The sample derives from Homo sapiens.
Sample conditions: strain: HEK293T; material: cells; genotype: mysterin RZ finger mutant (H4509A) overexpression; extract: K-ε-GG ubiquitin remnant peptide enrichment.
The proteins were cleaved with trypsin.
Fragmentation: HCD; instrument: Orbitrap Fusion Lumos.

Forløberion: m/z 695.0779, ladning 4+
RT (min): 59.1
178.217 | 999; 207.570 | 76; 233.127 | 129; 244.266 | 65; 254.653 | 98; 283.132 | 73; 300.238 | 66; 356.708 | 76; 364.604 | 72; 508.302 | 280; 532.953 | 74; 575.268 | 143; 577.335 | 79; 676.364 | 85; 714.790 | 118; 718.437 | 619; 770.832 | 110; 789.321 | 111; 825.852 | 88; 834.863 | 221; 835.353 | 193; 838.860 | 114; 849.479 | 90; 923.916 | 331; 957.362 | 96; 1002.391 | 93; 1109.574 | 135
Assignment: SHNEAC(cam)QENK(gg)DLQPYMPIPHVR, probability 0.60
Assigned peaks: [(508.302, "y4"), (254.653, "y4++"), (718.437, "y6"), (849.479, "y7"), (1109.574, "y9"), (770.832, "b12++"), (834.863, "b13++"), (825.852, "b13-H2O++")]